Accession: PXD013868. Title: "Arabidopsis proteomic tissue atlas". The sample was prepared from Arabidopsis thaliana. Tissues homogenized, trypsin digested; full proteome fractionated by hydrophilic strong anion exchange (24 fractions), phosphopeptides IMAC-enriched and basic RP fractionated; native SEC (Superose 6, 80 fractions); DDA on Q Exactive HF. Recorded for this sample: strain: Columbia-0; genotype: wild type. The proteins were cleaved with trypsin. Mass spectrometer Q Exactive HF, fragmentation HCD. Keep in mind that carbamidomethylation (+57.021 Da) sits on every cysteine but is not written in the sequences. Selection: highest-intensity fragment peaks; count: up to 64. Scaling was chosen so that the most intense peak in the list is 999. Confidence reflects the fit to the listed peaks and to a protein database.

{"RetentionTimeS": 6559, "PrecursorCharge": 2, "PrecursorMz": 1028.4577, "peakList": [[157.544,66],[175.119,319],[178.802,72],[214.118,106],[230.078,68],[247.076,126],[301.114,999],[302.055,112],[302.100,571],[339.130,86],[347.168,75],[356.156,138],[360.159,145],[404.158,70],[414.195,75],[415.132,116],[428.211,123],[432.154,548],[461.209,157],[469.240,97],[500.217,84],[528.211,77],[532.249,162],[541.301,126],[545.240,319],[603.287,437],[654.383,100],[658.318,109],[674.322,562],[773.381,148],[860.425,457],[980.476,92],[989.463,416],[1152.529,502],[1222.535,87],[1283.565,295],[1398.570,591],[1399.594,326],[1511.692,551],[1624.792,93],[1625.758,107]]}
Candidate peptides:
  ANDMILDMYESVAAANGDR	99%
Mods: none | Chemical formula: C84H134N24O32S2 | Monoisotopic mass: 2054.9037 Da | Error: -1.4 ppm | Intensity explained: 70% | Observed mass: 2054.901 Da | Order not fixed by the main ion series: A1-D3, G17-D18
Annotated peaks: b(3) 301.114, y(7) 674.322, y(14) 1511.692, b(4) 432.154, y(11) 1152.529, y(9) 860.425, y(6) 603.287, y(10) 989.463, b(5) 545.240, y(1) 175.119, y(12) 1283.565, y(5) 532.249, y(4) 461.209, y(8) 773.381, int. DMI 360.159, int. DM 247.076, b(4)-NH3 415.132, b(6) 658.318, int. AAA 214.118, b(5)-NH3 528.211, y(3) 347.168, a(4) 404.158, int. ND 230.078